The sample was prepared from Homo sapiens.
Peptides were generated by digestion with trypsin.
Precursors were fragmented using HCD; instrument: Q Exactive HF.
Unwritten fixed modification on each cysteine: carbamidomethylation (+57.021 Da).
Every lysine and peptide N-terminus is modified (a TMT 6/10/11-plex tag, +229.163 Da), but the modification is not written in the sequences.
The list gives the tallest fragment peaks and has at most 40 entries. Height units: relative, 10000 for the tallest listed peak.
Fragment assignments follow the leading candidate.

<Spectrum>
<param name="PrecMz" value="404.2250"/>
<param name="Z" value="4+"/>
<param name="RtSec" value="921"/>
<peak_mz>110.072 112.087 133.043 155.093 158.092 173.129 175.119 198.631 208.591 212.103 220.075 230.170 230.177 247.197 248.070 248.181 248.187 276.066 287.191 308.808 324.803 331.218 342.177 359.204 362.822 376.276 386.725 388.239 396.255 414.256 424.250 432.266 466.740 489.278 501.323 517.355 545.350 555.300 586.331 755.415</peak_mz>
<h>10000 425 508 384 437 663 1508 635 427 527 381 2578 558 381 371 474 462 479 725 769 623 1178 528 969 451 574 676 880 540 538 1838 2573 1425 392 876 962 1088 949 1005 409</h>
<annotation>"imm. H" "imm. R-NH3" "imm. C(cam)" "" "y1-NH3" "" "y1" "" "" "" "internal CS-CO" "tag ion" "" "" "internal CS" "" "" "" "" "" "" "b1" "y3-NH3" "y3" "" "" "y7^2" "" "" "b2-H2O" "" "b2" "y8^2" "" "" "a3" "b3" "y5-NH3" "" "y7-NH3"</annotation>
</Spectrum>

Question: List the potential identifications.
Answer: TTLHCSLGRPSR - 99%

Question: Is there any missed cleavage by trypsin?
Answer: Zero.